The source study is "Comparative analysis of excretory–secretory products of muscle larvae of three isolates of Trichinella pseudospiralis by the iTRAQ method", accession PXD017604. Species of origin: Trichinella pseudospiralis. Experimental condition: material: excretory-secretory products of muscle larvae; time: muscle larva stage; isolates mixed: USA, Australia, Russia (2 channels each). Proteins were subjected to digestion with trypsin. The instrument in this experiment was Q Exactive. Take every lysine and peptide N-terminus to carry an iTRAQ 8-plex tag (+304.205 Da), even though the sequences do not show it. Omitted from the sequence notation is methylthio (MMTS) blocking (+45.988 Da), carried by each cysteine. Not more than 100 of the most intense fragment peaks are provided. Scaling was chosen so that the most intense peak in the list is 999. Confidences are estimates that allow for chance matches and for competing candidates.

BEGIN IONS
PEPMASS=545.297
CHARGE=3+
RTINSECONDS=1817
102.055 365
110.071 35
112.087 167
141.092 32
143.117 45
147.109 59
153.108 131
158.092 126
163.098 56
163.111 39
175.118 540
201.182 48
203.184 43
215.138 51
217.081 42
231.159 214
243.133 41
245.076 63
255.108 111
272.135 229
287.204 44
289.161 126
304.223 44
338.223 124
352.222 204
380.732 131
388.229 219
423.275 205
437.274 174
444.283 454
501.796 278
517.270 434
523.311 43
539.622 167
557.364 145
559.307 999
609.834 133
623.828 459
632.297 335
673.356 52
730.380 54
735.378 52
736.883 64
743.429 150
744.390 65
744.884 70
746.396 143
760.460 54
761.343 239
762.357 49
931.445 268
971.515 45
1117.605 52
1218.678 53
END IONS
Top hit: RIEGLEDEVNR (0.99)
Mods: only the fixed ones
Calculated monoisotopic mass: 1632.8738 Da
Neutral mass: 1632.869 Da
Order not fixed by the main ion series: I2-E3
Fragment ions:
175.118 → y(1)
289.161 → y(2)
388.229 → y(3)
517.270 → y(4)
632.297 → y(5)
761.343 → y(6)
931.445 → y(8)
231.159 → b(1)++
352.222 → b(3)++
760.460 → b(4)
380.732 → b(4)++
437.274 → b(5)++
501.796 → b(6)++
1117.605 → b(7)
559.307 → b(7)++
623.828 → b(8)++
673.356 → b(9)++
730.380 → b(10)++
158.092 → y(1)-NH3
272.135 → y(2)-NH3
557.364 → b(2)-NH3
743.429 → b(4)-NH3
539.622 → prec-NH3+++
215.138 → int IE-CO
217.081 → int ED-CO
243.133 → int IE
245.076 → int ED
102.055 → immonium E
112.087 → immonium R-NH3